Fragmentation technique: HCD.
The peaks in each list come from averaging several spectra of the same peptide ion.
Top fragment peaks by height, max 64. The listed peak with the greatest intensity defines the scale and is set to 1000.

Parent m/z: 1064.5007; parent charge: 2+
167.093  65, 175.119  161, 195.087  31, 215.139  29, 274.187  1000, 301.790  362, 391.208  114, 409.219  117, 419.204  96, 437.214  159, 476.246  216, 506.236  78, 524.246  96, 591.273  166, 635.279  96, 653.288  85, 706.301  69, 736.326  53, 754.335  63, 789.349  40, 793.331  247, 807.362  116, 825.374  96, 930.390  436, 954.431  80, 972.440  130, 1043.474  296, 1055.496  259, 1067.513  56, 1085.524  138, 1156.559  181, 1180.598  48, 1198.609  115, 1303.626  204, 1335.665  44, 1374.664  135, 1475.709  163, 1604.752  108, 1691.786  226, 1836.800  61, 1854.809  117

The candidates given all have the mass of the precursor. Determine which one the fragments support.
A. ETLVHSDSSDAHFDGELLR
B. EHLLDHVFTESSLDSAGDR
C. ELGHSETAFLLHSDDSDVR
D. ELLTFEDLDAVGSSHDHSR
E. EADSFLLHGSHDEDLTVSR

C

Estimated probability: 99%
Fragment annotation:
167.09,int GH-CO
175.12,y1+
195.09,int GH
215.14,a2+
274.19,y2+
409.22,a4+
419.20,b4-H2O+
437.21,b4+
476.25,y4+
506.24,b5-H2O+
524.25,b5+
591.27,y5+
635.28,b6-H2O+
653.29,b6+
706.30,y6+
736.33,b7-H2O+
754.34,b7+
793.33,y7+
807.36,b8-H2O+
825.37,b8+
930.39,y8+
954.43,b9-H2O+
972.44,b9+
1043.47,y9+
1055.50,precursor-H2O++
1067.51,b10-H2O+
1085.52,b10+
1156.56,y10+
1180.60,b11-H2O+
1198.61,b11+
1303.63,y11+
1335.67,b12+
1374.66,y12+
1475.71,y13+
1604.75,y14+
1691.79,y15+
1836.80,b17-H2O+
1854.81,b17+